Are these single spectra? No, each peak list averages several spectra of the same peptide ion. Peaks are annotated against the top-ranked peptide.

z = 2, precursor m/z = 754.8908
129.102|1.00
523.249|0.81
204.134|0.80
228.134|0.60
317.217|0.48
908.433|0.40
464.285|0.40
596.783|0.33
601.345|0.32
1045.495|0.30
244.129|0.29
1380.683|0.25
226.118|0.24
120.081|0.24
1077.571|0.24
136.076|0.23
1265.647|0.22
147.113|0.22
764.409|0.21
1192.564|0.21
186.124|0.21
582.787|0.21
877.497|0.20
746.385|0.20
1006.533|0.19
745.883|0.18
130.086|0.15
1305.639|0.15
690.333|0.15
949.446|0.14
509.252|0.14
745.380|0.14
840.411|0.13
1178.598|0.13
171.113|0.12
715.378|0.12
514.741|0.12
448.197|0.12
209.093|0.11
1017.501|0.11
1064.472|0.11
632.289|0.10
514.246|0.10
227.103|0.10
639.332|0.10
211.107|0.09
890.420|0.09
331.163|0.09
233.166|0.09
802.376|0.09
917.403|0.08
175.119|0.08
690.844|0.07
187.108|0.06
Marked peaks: y1 = 147.113; y2 = 204.134; y3 = 317.217; y4 = 464.285; y5 = 601.345; y6 = 764.409; y7 = 877.497; y8 = 1006.533; y9 = 1077.571; y11 = 1265.647; y12 = 1380.683; y12 2+ = 690.844; b2 = 244.129; b3 = 331.163; b6 = 632.289; b7 = 745.380; b8 = 908.433; b9 = 1045.495; b9 2+ = 523.249; b10 = 1192.564; b10 2+ = 596.783; b11 = 1305.639; y1-H2O = 129.102; y1-NH3 = 130.086; y2-H2O = 186.124; y2-NH3 = 187.108; b2-H2O = 226.118; b2-NH3 = 227.103; b8-H2O = 890.420; b9-H2O 2+ = 514.246; b9-NH3 2+ = 514.741; a9 = 1017.501; parent-H2O 2+ = 745.883; parent-NH3 2+ = 746.385; int IG = 171.113; int YHF = 448.197; imm(F) = 120.081; imm(Y) = 136.076
Best match: KDSTAELYHFIGK (prob. 99%)
Elemental formula: C69H105N17O21; Theoretical neutral mass: 1507.7671 Da; Intensity explained: 80%; Backbone bonds with an ion: 12 of 12; Protein: Methionine--tRNA ligase (metG, P00959); Location: 284-296; Residues whose order the peaks leave open: none

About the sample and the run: Species of origin: Escherichia coli. Tandem mass spectra were obtained by HCD.